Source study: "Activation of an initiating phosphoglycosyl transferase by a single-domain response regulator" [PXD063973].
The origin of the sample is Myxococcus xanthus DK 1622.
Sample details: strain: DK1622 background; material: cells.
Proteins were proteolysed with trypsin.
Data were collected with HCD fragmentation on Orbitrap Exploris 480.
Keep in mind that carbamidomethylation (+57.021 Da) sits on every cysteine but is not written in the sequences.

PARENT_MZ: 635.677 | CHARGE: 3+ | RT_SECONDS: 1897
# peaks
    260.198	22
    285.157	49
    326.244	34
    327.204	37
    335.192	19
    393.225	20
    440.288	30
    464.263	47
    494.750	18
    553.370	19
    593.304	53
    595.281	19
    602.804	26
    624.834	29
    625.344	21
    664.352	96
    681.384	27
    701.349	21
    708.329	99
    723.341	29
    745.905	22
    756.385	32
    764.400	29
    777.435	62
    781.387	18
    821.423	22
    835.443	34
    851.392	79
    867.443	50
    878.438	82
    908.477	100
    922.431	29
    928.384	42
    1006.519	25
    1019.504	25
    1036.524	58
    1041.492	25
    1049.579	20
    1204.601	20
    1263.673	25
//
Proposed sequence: ALSAEGINIQMISTSEIK (prob. 0.90)
Modified residues: none
Cleavages seen: 7 of 17
Protein: Aspartokinase (MXAN_3466, Q1D6R0)
Position in protein: 362-379
Observed mass: 1904.009 Da
Fragment matches:
y2: 260.20
int GIN: 285.16
y6: 664.35
b8: 756.39
y7: 777.44
y8: 908.48
y9-NH3: 1019.50
y9: 1036.52
y11: 1263.67
Another precursor seems to contribute: NIVLILTTNAGAQEMSTK/3 at m/z 635.34, with b3 327.20, y3 335.19, b4 440.29, b5 553.37, y8 851.39, y9 922.43